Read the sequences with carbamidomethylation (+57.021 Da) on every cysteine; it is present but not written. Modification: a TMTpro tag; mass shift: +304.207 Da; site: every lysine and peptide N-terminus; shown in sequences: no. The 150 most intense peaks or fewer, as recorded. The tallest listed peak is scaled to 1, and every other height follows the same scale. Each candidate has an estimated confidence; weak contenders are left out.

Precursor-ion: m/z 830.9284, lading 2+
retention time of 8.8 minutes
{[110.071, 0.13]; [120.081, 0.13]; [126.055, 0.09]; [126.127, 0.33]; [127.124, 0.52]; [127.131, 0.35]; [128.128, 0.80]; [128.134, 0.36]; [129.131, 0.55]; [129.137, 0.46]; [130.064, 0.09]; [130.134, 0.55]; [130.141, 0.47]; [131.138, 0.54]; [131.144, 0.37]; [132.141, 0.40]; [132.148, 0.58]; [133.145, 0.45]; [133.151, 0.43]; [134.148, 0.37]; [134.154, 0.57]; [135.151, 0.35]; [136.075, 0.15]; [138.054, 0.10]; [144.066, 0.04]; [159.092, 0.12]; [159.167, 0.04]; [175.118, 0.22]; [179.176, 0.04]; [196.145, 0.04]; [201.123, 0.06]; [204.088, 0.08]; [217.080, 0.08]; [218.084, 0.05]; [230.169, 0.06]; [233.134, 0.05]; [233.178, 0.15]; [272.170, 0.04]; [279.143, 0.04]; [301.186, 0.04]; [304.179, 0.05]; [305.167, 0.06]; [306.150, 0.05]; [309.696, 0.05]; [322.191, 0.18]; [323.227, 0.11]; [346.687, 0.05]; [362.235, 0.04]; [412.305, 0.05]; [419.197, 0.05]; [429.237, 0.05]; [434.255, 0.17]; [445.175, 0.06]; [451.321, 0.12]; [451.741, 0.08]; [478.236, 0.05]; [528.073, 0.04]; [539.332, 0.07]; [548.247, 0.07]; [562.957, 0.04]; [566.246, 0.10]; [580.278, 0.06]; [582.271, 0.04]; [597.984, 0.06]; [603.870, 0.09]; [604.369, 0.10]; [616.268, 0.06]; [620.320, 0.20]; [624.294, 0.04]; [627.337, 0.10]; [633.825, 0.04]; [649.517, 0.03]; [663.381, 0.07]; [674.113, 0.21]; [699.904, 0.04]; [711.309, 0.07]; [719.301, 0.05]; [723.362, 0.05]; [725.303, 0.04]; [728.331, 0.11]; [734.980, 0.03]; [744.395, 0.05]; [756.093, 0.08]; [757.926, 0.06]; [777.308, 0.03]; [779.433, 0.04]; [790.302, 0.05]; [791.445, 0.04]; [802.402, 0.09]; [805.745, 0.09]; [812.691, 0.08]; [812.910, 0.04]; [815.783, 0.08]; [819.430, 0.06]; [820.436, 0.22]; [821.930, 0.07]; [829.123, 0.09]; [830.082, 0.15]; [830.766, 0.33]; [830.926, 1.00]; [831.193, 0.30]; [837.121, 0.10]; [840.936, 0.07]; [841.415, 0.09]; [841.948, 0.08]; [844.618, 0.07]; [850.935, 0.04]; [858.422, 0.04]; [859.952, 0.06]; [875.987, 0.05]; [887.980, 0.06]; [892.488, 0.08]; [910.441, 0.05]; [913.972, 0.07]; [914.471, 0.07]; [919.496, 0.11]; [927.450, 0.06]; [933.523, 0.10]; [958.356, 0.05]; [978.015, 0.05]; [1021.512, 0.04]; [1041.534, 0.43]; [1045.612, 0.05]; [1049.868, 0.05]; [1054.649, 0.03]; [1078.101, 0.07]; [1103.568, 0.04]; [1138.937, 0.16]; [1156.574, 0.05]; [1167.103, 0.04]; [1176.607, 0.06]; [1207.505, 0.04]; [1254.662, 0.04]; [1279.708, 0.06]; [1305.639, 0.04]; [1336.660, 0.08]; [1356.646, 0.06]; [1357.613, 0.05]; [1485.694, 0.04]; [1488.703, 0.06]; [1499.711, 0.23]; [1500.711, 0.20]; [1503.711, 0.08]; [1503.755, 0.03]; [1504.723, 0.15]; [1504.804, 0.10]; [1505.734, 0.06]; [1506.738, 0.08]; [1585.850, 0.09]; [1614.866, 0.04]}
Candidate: EADLSLYNEFR (99%)
Formula: C68[13C]7H114N16[15N]2O24 | Explained intensity: 58% | Bond coverage: 7 of 10 | Species: Homo sapiens
Fragment ions:
| m/z | ion |
|---|---|
| 120.081 | imm F |
| 126.127 | tag reporter |
| 127.124 | tag reporter |
| 127.131 | tag reporter |
| 128.128 | tag reporter |
| 128.134 | tag reporter |
| 129.131 | tag reporter |
| 129.137 | tag reporter |
| 130.134 | tag reporter |
| 130.141 | tag reporter |
| 131.138 | tag reporter |
| 131.144 | tag reporter |
| 132.141 | tag reporter |
| 132.148 | tag reporter |
| 133.145 | tag reporter |
| 133.151 | tag reporter |
| 134.148 | tag reporter |
| 134.154 | tag reporter |
| 135.151 | tag reporter |
| 136.075 | imm Y |
| 175.118 | y1 |
| 322.191 | y2 |
| 434.255 | b1 |
| 548.247 | y4-NH3 |
| 620.320 | b3 |
| 711.309 | y5-NH3 |
| 728.331 | y5 |
| 820.436 | b5 |
| 821.930 | p-H2O++ |
| 830.926 | p++ |
| 841.415 | y6 |
| 910.441 | y7-H2O |
| 933.523 | b6 |
| 1041.534 | y8 |
| 1156.574 | y9 |

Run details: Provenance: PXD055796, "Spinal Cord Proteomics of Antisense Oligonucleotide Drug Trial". The sample originates from Homo sapiens. Sample conditions: run type: fraction series; material: spinal cord tissue; extract: high-pH reversed-phase peptide fraction; fraction: 54. Digested with trypsin. Instrument: Orbitrap Astral; fragmentation: HCD.